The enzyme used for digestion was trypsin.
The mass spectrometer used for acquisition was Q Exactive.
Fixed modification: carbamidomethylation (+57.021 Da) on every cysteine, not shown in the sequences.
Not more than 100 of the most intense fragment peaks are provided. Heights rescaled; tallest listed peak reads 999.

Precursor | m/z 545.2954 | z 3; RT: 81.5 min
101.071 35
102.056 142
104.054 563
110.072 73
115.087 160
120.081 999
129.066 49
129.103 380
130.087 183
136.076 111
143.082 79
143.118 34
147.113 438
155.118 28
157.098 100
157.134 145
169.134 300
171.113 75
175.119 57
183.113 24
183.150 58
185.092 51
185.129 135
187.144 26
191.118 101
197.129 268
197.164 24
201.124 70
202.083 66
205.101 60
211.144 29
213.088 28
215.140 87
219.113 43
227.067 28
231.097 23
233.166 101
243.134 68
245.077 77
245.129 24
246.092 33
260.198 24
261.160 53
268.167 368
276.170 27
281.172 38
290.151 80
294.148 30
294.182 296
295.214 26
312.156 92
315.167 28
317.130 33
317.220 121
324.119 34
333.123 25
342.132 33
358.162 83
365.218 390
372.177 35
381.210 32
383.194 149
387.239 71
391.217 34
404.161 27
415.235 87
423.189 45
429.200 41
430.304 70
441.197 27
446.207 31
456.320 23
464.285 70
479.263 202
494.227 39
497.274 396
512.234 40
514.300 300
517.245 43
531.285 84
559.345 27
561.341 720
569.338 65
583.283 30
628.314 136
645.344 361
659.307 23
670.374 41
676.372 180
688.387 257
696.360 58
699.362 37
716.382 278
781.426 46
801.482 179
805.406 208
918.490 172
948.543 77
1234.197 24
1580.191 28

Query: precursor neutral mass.
1632.864 Da, where the mass equals 3 times (m/z − 1.00728).

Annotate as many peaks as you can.
147.113,y1+ +K
294.182,y2+ +F
365.218,y3+ +A
183.113,y3++
464.285,y4+ +V
561.341,y5+ +P
281.172,y5++
676.372,y6+ +D
805.406,y7+ +E
918.490,y8+ +I
514.300,b5+
645.344,b6+ +M
716.382,b7+ +A
415.235,b8++ +I
129.103,y1-H2O+
130.087,y1-NH3+
276.170,y2-H2O+
295.214,b3-H2O+
497.274,b5-NH3+
628.314,b6-NH3+
699.362,b7-NH3+
143.118,internal VA-CO
157.134,internal AL-CO
169.134,internal PV-CO
171.113,internal VA
185.092,internal DP-CO
185.129,internal AL
191.118,internal AF-CO
197.129,internal PV
201.124,internal LS
202.083,internal SN
213.088,internal DP
215.140,internal IE-CO
219.113,internal AF
227.067,internal ED-H2O
243.134,internal IE
245.077,internal ED
246.092,internal NM
268.167,internal PVA
312.156,internal DPV
315.167,internal LSN
317.130,internal NMA
324.119,internal EDP-H2O
333.123,internal SNM
342.132,internal EDP
358.162,internal IED
383.194,internal DPVA
404.161,internal SNMA
429.200,internal AIED
441.197,internal EDPV
446.207,internal LSNM
102.056,imm E
104.054,imm M
120.081,imm F

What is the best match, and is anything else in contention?
KALSNMAIEDPVAFK [0.99]
Probable second peptide in the scan: AAFLEEIGLK/2 at m/z 545.81, with b2+ 143.082, y2+ 260.198, b3+ 290.151, y3+ 317.220, y4+ 430.304, y5+ 559.345, y6+ 688.387, y8+ 948.543